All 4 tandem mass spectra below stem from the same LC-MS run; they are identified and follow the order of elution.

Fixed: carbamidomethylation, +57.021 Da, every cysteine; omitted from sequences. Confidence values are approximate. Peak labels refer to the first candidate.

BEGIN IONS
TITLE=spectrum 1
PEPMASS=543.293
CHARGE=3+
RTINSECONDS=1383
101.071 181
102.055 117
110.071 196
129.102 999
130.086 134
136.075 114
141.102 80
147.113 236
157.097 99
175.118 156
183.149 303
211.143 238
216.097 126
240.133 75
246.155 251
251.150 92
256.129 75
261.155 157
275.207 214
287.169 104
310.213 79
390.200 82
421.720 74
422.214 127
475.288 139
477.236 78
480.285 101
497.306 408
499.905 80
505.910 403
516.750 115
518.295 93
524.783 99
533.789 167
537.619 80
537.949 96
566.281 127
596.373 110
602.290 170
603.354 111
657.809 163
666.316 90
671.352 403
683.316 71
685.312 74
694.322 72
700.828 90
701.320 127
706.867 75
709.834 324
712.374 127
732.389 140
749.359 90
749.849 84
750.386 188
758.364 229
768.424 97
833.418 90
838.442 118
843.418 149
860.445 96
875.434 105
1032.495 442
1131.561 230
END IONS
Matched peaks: y1 (147.113), y2 (275.207), y4 (475.288), y6 (732.389), y7 (860.445), y9 (1032.495), y9++ (516.750), y10 (1131.561), y10++ (566.281), y12++ (671.352), y13++ (706.867), y14++ (750.386), b3 (287.169), b5 (497.306), b6 (596.373), b8 (768.424), y1-H2O (129.102), y1-NH3 (130.086), y7-NH3 (843.418), y7-H2O++ (421.720), y7-NH3++ (422.214), b5-NH3 (480.285), p-NH3+++ (537.619), internal-SAP (256.129), internal-PIV (310.213), Q immonium (101.071), E immonium (102.055), p-NH3+++ 13C (537.949)
Rank 1: KSAPIVGDQEQAEKK
Estimated probability: 99%
Modifications: none
Elemental formula: C69H118N20O25
Calculated monoisotopic mass: 1626.8577 Da
Cleavages seen: 10 of 14
Source protein: A-kinase anchor protein 3 (AKAP3, O75969)
Protein positions: 574-588
Protein's organism: Homo sapiens
Neutral mass: 1626.857 Da
Looks chimeric with: IPSQAQEYGHKENK (3+), giving b2 (211.143), y2 (261.155), y3 (390.200), y4 (518.295), y6 (712.374), y7 (875.434)

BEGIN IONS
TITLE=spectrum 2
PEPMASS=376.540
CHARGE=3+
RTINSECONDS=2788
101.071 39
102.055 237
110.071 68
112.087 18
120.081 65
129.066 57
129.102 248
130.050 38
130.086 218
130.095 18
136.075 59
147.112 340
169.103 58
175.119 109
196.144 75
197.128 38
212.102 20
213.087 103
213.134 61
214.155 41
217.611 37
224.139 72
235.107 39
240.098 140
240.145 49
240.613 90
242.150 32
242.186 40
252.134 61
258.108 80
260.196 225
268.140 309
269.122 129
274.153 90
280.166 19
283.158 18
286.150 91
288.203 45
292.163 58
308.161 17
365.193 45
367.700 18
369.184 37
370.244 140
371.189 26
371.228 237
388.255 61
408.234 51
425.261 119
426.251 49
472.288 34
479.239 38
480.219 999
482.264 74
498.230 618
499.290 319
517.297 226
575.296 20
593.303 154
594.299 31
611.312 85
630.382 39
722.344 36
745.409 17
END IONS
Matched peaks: y1 (147.112), y2 (260.196), y3 (388.255), y4 (517.297), y5 (630.382), y6 (745.409), b2 (286.150), b4 (498.230), b5 (611.312), y1-H2O (129.102), y1-NH3 (130.086), y2-H2O (242.186), y3-H2O (370.244), y3-NH3 (371.228), y4-H2O (499.290), b2-H2O (268.140), b2-NH3 (269.122), b3-H2O (365.193), b4-H2O (480.219), b4-H2O++ (240.613), b5-H2O (593.303), b6-H2O (722.344), a1 (102.055), internal-PD (213.087), internal-QL-CO (214.155), internal-EQ-H2O (240.098), internal-QL (242.150), internal-EQ (258.108), internal-LEQ (371.189), Q immonium (101.071), R-NH3 immonium (112.087)
Rank 1: ERPDLEQLK
Estimated probability: 99%
Modifications: none
Elemental formula: C48H82N14O17
Calculated monoisotopic mass: 1126.5982 Da
Cleavages seen: 7 of 8
Neutral mass: 1126.598 Da

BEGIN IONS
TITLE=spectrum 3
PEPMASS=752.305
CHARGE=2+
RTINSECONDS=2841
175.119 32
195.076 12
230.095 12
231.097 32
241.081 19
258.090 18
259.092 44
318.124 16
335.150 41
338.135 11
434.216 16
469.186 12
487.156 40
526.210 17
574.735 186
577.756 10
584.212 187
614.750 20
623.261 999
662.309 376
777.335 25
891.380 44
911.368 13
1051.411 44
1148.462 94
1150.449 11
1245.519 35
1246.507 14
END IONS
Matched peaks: y1 (175.119), y2 (335.150), y3 (434.216), y5 (662.309), y6 (777.335), y7 (891.380), y8 (1051.411), y8++ (526.210), y9 (1148.462), y9++ (574.735), y10 (1245.519), y10++ (623.261), b2 (259.092), y2-NH3 (318.124), y10-NH3++ (614.750), b2-H2O (241.081), b3-H2O (338.135), a2 (231.097), internal-PC-CO (230.095), internal-PC (258.090), internal-PPCN (469.186), internal-PCND (487.156), internal-PPCND (584.212)
Rank 1: EEPPCNDPMVCR
Estimated probability: 99%
Modifications: only the fixed ones
Elemental formula: C59H94N18O22S3
Calculated monoisotopic mass: 1502.5952 Da
Cleavages seen: 9 of 11
Source protein: Cathepsin F (CTSF, Q9UBX1)
Protein positions: 85-96
Protein's organism: Homo sapiens
Neutral mass: 1502.595 Da

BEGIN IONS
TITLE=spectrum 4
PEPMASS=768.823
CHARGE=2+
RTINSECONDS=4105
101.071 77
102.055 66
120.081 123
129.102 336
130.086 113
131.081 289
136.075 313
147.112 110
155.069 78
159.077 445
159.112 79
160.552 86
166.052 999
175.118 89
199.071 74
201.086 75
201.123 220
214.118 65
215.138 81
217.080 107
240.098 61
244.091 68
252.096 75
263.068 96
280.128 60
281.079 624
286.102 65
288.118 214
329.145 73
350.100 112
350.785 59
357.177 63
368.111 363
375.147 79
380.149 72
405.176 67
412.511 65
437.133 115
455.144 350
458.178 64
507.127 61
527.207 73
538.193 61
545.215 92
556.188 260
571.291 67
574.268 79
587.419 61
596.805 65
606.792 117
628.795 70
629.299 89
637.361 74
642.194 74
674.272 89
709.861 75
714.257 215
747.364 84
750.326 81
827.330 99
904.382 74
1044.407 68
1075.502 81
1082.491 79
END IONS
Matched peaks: y1 (166.052), y2 (281.079), y3 (368.111), y4 (455.144), y5 (556.188), y7 (714.257), y8 (827.330), b2 (159.077), b3 (288.118), b4 (375.147), b11 (1082.491), y2-CH4SO (217.080), y2-H2O (263.068), y3-H2O (350.100), y4-H2O (437.133), b6-H2O (545.215), a2 (131.081), internal-AE (201.086), E immonium (102.055), F immonium (120.081)
Rank 1: SAESSTFLGTTSSDM(ox)
Estimated probability: 99%
Modifications: oxidation on M15
Elemental formula: C61H97N15O29S
Calculated monoisotopic mass: 1535.6297 Da
Cleavages seen: 10 of 14
Source protein: Equatorin (EQTN, Q9NQ60)
Protein positions: 246-260
Protein's organism: Homo sapiens
Neutral mass: 1535.631 Da

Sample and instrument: The sample was obtained from Homo sapiens. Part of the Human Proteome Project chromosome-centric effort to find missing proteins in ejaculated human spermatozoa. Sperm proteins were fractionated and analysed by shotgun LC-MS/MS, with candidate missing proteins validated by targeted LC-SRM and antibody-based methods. Experimental condition: material: ejaculated spermatozoa. Fragmentation was done with HCD.